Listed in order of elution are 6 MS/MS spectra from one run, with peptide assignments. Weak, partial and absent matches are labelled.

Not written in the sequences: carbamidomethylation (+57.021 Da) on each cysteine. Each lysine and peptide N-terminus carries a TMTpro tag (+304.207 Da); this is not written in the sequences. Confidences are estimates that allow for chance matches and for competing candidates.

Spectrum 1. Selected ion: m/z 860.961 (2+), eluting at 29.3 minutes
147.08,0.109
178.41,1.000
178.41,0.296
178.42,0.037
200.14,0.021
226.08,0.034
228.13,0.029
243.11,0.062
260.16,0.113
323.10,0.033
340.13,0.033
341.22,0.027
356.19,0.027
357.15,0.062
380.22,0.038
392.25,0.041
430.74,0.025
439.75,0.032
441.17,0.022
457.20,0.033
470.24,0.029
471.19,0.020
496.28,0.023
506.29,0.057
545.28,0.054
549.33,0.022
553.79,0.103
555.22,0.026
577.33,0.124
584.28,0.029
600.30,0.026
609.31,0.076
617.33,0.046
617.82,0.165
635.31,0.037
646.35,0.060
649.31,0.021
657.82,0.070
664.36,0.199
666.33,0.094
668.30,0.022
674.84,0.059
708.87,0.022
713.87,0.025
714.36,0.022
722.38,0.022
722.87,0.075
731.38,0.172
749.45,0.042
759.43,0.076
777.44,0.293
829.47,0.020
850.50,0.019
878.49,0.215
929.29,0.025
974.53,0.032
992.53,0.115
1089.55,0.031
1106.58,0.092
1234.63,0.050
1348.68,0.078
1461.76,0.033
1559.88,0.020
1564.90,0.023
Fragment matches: 147.08 (y1 +Q), 260.16 (y2 +I), 392.25 (b1 +S), 506.29 (b2 +N), 577.33 (b3 +A), 664.36 (b4 +S), 777.44 (b5 +L), 878.49 (b6 +T), 992.53 (b7 +N), 1106.58 (b8 +N), 1234.63 (b9 +Q), 1348.68 (b10 +N), 1461.76 (b11 +L), 646.35 (b4-H2O), 759.43 (b5-H2O), 974.53 (b7-H2O), 1089.55 (b8-NH3), 549.33 (a3), 749.45 (a5), 850.50 (a6), 341.22 (internal NLI), 356.19 (internal QNL), 357.15 (internal NNQ), 470.24 (internal NQNL), 471.19 (internal NNQN)
Ranking: {"SNASLTNNQNLIQ": "high, 99%"}
Monoisotopic mass: 1719.9076 Da | Intensity explained: 40% | Cleavages seen: 12 of 12 | Precursor neutral mass: 1719.907 Da

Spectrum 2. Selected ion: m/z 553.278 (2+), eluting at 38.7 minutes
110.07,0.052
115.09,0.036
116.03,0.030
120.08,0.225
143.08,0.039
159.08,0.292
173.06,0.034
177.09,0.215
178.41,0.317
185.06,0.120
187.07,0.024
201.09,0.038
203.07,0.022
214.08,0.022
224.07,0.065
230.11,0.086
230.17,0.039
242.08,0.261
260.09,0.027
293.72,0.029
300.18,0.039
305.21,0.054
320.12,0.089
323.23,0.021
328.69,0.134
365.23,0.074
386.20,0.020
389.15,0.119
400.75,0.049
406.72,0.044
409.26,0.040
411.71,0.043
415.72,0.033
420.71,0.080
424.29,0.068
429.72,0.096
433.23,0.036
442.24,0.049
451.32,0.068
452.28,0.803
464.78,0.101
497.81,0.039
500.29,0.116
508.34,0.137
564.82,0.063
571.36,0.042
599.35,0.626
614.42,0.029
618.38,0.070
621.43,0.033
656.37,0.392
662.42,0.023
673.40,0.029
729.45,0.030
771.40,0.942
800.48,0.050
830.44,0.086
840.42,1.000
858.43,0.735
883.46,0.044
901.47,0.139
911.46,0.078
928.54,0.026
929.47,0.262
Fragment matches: 177.09 (y2 +AS), 452.28 (b1 +F), 599.35 (b2 +F), 656.37 (b3 +G), 771.40 (b4 +D), 858.43 (b5 +S), 929.47 (b6 +A), 159.08 (y2-H2O), 230.11 (y3-H2O), 840.42 (b5-H2O), 911.46 (b6-H2O), 424.29 (a1), 571.36 (a2), 830.44 (a5), 901.47 (a6), 115.09 (internal AA-CO), 143.08 (internal AA), 173.06 (internal GD), 185.06 (internal DS-H2O), 203.07 (internal DS), 242.08 (internal GDS-H2O), 260.09 (internal GDS), 320.12 (internal FGD), 120.08 (F immonium), 305.21 (tag ion)
Ranking: {"FFGDSAAS": "high, 99%"}
Monoisotopic mass: 1104.5412 Da | Intensity explained: 74% | Cleavages seen: 6 of 7 | Precursor neutral mass: 1104.541 Da

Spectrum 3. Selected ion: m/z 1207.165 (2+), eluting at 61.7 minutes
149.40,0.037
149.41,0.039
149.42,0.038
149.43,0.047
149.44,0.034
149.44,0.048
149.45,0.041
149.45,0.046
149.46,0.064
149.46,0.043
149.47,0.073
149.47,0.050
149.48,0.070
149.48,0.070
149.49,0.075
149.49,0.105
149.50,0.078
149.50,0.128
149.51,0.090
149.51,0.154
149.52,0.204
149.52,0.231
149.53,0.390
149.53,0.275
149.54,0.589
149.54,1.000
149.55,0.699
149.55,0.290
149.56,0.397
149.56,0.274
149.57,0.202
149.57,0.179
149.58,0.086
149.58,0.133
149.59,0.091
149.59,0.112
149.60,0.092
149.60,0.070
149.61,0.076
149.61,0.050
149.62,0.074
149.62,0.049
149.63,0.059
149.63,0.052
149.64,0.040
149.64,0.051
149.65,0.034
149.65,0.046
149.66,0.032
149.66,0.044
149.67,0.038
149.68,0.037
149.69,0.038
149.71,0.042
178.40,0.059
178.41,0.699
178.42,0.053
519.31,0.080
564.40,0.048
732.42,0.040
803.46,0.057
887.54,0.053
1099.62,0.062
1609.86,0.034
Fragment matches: 564.40 (y2 +LK), 887.54 (y4 +WH), 1099.62 (y6 +PD), 1609.86 (y11), 519.31 (b2 +VD), 732.42 (b4 +VN), 803.46 (b5 +A)
Ranking: {"VDVNAPDVQAPDWHLK as its M+1 isotope": "low, 50%"}
Precursor neutral mass: 2412.315 Da (M+1 peak)

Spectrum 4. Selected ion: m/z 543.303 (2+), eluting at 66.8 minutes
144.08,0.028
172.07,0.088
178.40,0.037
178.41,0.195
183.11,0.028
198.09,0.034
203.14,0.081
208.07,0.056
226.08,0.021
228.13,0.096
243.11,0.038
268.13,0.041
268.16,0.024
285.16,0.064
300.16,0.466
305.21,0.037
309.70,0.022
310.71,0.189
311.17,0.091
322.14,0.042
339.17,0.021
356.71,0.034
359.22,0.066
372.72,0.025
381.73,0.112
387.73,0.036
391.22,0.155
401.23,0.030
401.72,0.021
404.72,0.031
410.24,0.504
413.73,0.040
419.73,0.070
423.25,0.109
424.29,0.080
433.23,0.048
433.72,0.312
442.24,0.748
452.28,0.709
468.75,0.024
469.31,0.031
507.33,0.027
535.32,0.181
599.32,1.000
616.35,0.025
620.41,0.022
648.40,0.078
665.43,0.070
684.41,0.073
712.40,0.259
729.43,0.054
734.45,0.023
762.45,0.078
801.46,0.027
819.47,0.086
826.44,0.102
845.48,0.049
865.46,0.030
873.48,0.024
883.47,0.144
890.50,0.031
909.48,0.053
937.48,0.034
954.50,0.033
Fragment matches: 203.14 (y2 +AL), 452.28 (b1 +F), 599.32 (b2 +M[Oxidation]), 712.40 (b3 +L), 826.44 (b4 +N), 883.47 (b5 +G), 954.50 (b6 +A), 535.32 (b2-CH4SO), 648.40 (b3-CH4SO), 762.45 (b4-CH4SO), 819.47 (b5-CH4SO), 865.46 (b5-H2O), 890.50 (b6-CH4SO), 937.48 (b6-NH3), 424.29 (a1), 684.41 (a3), 243.11 (internal NGA), 285.16 (internal LNG), 305.21 (tag ion)
Ranking: {"FM[Oxidation]LNGAL": "high, 99%"}
Monoisotopic mass: 1084.5912 Da | Intensity explained: 42% | Cleavages seen: 6 of 6 | Precursor neutral mass: 1084.591 Da

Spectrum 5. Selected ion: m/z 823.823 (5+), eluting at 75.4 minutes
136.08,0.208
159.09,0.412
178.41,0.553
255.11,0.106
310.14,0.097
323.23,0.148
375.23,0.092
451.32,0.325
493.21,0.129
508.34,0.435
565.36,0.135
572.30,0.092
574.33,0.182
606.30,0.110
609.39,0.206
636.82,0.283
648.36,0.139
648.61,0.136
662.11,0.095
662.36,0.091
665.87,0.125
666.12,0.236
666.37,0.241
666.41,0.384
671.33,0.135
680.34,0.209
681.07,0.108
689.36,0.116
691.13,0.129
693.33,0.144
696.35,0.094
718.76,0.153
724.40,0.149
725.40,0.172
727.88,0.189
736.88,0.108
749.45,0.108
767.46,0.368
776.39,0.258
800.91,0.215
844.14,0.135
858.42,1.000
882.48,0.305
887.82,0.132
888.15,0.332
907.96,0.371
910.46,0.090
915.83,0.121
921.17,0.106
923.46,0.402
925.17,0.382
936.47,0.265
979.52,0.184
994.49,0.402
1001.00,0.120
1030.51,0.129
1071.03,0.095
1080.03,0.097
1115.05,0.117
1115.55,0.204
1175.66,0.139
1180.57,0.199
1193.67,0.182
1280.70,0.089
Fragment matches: 451.32 (y1 +K), 508.34 (y2 +G), 609.39 (y3 +T), 666.41 (y4 +G), 767.46 (y5 +T), 1193.67 (y9), 1280.70 (y10 +S), 1030.51 (b7), 572.30 (b8²⁺ +L), 636.82 (b9²⁺ +E), 680.34 (b10²⁺ +S), 736.88 (b11²⁺ +L), 800.91 (b12²⁺ +Q), 858.42 (b13²⁺ +D), 907.96 (b14²⁺ +V), 936.47 (b15²⁺ +G), 1115.05 (b19²⁺), 749.45 (y5-H2O), 375.23 (y5-H2O²⁺), 1175.66 (y9-H2O), 671.33 (b10-H2O²⁺), 727.88 (b11-H2O²⁺), 1071.03 (b18-NH3²⁺), 493.21 (internal PTFM[Oxidation]), 606.30 (internal PTFM[Oxidation]I), 693.33 (internal PTFM[Oxidation]IS), 1115.55 (b19²⁺ 13C)
Ranking: {"GISEDSHLESLQDVGQSAAPTFM[Oxidation]ISPETVTGTGK as its M+1 isotope": "fairly high, 95%"}
Monoisotopic mass: 4113.0709 Da | Intensity explained: 46% | Cleavages seen: 17 of 33 | Precursor neutral mass: 4114.079 Da (M+1 peak)

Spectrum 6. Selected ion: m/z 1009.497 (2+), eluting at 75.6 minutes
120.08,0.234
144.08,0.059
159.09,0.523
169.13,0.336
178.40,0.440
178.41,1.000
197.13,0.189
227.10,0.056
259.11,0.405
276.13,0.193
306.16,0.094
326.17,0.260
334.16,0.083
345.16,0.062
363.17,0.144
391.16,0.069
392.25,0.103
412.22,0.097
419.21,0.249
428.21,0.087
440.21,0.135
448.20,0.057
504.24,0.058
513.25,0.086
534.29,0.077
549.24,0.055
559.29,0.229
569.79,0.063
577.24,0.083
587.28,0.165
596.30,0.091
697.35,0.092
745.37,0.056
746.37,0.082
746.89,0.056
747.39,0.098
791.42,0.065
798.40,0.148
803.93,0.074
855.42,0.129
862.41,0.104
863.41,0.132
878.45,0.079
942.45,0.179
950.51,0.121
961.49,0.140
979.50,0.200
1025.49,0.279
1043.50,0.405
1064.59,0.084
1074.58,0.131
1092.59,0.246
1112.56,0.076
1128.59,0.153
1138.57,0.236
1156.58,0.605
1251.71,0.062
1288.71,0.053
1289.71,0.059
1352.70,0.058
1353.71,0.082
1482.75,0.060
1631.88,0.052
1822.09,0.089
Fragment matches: 276.13 (y2 +WA), 862.41 (y8), 392.25 (b1 +S), 596.30 (b3 +GM[Oxidation]), 697.35 (b4 +T), 798.40 (b5 +T), 855.42 (b6 +G), 942.45 (b7 +S), 1043.50 (b8 +T), 1156.58 (b9 +L), 1352.70 (b11 +PV), 791.42 (b6-CH4SO), 878.45 (b7-CH4SO), 979.50 (b8-CH4SO), 1025.49 (b8-H2O), 1092.59 (b9-CH4SO), 1138.57 (b9-H2O), 1288.71 (b11-CH4SO), 1128.59 (a9), 326.17 (internal PVE), 391.16 (internal EGGF), 440.21 (internal PVEGG), 448.20 (internal GGFW), 587.28 (internal PVEGGF), 120.08 (F immonium), 159.09 (W immonium), 1289.71 (b11-CH4SO 13C), 1353.71 (b11 13C)
Ranking: {"SGM[Oxidation]TTGSTLPVEGGFWA": "high, 99%"}
Monoisotopic mass: 2016.9787 Da | Intensity explained: 49% | Cleavages seen: 10 of 16 | Precursor neutral mass: 2016.979 Da

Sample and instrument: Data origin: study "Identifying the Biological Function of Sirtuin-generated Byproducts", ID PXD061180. The sample analysed here came from Homo sapiens. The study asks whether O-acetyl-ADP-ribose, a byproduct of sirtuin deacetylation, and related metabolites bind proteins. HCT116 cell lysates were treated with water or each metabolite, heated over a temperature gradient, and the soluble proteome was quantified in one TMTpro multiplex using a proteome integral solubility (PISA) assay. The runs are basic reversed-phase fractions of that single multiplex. Sample details: strain: HCT116; material: cell lysate; extract: soluble fraction after 48-58 °C heat gradient; multiplexed treatments: water control, O-acetyl-ADP-ribose, ADP-ribose, nicotinamide, NAD, AMP (1 mM each). The protease used was trypsin. Instrument: Orbitrap Fusion Lumos (fragmentation by HCD).